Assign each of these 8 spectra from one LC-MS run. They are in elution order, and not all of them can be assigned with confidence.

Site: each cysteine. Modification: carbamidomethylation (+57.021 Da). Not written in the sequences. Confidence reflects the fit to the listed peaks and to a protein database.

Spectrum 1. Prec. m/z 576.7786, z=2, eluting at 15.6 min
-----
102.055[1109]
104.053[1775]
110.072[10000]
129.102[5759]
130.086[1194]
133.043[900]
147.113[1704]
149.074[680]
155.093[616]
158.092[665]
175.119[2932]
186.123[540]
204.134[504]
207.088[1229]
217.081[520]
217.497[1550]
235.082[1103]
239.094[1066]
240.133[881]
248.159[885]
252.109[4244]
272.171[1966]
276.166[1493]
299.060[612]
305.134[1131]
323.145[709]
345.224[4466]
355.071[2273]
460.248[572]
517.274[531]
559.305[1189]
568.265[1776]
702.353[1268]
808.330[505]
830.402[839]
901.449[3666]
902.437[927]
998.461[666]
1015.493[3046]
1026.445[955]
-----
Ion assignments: 175.119 is y(1) +R; 345.224 is y(3) +GL; 460.248 is y(4) +N[+0.9840]; 517.274 is y(5) +G; 702.353 is y(7) +GQ; 830.402 is y(8) +Q; 901.449 is y(9) +A; 1015.493 is y(10) +N; 252.109 is b(2) +HN; 323.145 is b(3) +A; 808.330 is b(8); 158.092 is y(1)-NH3; 998.461 is y(10)-NH3; 235.082 is b(2)-NH3; 305.134 is b(3)-H2O; 568.265 is prec-NH3++; 110.072 is immonium H
Candidate: HNAQGQGN[+0.9840]GLR (confidence 99%)

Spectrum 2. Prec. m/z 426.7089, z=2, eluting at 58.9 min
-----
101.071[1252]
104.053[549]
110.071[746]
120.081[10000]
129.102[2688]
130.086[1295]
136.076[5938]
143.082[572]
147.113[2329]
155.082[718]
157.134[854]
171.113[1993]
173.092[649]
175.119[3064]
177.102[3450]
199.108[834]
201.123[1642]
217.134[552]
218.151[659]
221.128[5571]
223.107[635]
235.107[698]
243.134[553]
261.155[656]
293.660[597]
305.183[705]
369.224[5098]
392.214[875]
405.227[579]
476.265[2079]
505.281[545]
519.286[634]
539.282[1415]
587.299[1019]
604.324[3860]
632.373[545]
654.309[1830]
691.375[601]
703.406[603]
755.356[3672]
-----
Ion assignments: 147.113 is y(1) +K; 218.151 is y(2) +A; 305.183 is y(3) +S; 392.214 is y(4) +S; 539.282 is y(5) +F; 654.309 is y(6) +D; 755.356 is y(7) +T; 199.108 is b(2) +PT; 129.102 is y(1)-H2O; 130.086 is y(1)-NH3; 201.123 is y(2)-NH3; 171.113 is a(2); 120.081 is immonium F
Candidate: PTDFSSAK (confidence 99%)

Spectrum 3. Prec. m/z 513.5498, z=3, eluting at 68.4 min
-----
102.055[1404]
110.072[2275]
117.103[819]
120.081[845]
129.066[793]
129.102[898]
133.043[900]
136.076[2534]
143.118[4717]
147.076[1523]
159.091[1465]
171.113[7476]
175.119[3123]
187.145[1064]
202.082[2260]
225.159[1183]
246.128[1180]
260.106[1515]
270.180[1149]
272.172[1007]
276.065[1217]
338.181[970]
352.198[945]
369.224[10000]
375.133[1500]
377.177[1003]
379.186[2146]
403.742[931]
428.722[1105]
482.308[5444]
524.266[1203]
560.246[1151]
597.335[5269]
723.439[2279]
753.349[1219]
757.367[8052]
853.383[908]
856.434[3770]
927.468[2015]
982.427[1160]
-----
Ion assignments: 175.119 is y(1) +R; 338.181 is y(2) +Y; 524.266 is y(3) +W; 853.383 is y(6) +AEE; 982.427 is y(7) +E; 560.246 is y(8)++ +H; 147.076 is a(2); 102.055 is immonium E; 110.072 is immonium H; 136.076 is immonium Y; 159.091 is immonium W
Candidate: SSNMHEAEEWYR (confidence 90%)

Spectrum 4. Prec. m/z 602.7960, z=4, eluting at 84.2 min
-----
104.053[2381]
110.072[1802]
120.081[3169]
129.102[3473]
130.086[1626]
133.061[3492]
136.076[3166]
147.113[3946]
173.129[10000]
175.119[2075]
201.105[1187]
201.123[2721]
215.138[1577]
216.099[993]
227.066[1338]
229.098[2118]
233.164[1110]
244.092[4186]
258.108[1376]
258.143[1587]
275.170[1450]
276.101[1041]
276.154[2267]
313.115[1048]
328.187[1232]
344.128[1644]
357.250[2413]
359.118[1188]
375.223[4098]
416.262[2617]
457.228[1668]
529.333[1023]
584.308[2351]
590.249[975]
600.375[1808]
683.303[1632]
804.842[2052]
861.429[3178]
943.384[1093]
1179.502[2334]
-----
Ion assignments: 147.113 is y(1) +K; 357.250 is y(3) +PI; 529.333 is y(5) +TA; 600.375 is y(6) +A; 861.429 is y(16)++; 244.092 is b(2) +DQ; 359.118 is b(3) +D; 129.102 is y(1)-H2O; 130.086 is y(1)-NH3; 227.066 is b(2)-NH3; 216.099 is a(2); 344.128 is internal-DPM; 104.053 is immonium M; 110.072 is immonium H
Candidate: DQDPMVPEHPKDESAMATAPIK via the M+1 peak (confidence 90%)

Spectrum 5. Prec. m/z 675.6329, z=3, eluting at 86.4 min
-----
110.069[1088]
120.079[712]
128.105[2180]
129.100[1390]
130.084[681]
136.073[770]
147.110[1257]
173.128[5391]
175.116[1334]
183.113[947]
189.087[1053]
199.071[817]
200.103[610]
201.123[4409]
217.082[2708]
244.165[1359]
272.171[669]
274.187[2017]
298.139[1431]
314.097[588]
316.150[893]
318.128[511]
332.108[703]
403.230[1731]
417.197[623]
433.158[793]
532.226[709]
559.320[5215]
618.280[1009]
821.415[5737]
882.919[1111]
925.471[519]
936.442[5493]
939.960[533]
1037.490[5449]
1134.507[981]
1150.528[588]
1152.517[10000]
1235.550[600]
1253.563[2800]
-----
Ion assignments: 147.110 is y(1) +K; 244.165 is y(2) +P; 332.108 is b(3) +EDS; 130.084 is y(1)-NH3; 314.097 is b(3)-H2O; 217.082 is a(2); 110.069 is immonium H; 120.079 is immonium F; 136.073 is immonium Y
Candidate: EDSGEYHCVYHFVSAPK (confidence 30%)

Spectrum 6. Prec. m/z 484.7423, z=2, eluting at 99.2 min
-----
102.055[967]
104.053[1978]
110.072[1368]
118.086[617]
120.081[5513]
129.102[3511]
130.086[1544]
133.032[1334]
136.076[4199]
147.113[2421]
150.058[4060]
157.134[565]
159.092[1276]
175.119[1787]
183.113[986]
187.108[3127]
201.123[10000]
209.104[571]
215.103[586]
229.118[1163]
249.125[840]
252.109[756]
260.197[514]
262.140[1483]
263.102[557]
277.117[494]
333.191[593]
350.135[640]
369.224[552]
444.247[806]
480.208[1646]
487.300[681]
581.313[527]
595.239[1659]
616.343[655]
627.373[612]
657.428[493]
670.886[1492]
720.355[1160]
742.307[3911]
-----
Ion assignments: 150.058 is y(1) +M; 249.125 is y(2) +V; 444.247 is b(4); 720.355 is b(6) +FE; 102.055 is immonium E; 104.053 is immonium M; 120.081 is immonium F
Candidate: TDKVFEVM (confidence 55%)

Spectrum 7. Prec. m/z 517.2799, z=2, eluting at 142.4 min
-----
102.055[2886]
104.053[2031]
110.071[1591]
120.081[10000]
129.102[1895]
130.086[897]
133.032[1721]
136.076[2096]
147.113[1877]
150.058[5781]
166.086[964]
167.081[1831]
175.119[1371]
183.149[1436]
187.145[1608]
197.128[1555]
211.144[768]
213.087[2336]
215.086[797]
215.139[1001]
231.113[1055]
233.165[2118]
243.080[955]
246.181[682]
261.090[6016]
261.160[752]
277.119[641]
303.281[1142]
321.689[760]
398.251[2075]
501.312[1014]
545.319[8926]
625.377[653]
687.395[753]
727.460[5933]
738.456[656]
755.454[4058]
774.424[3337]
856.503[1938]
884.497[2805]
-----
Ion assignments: 150.058 is y(1) +M; 398.251 is b(3) +RIQ; 545.319 is b(4) +F; 321.689 is b(5)++ +P; 755.454 is b(6) +I; 884.497 is b(7) +E; 261.090 is y(2)-H2O; 727.460 is a(6); 856.503 is a(7); 183.149 is internal-PI-CO; 211.144 is internal-PI; 102.055 is immonium E; 104.053 is immonium M; 120.081 is immonium F
Candidate: RIQFPIEM (confidence 98%)

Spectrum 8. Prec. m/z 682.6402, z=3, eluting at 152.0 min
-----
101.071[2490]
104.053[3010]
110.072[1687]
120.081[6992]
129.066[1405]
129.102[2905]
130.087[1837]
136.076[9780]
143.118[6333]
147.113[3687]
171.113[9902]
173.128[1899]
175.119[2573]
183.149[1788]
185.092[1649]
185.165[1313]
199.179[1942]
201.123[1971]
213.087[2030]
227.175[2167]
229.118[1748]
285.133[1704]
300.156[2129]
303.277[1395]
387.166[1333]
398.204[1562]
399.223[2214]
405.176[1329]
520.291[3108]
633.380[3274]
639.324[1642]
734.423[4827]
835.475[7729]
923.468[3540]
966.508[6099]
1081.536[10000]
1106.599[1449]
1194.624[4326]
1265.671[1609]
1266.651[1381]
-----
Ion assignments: 147.113 is y(1) +K; 639.324 is y(5); 923.468 is y(9); 129.066 is b(2) +GA; 129.102 is y(1)-H2O; 130.087 is y(1)-NH3; 101.071 is a(2); 405.176 is internal-PSYG; 104.053 is immonium M; 120.081 is immonium F; 136.076 is immonium Y
Candidate: GASSPDMEPSYGGGLFDMVK via the M+1 peak (confidence 60%)

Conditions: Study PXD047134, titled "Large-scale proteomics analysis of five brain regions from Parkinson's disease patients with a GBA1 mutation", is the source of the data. Taxonomy: Homo sapiens. Recorded for this sample: material: brain tissue; clinical group: idiopathic Parkinson's disease. Digested with trypsin. The peptide ions were fragmented by HCD; the mass spectrometer was Q Exactive HF.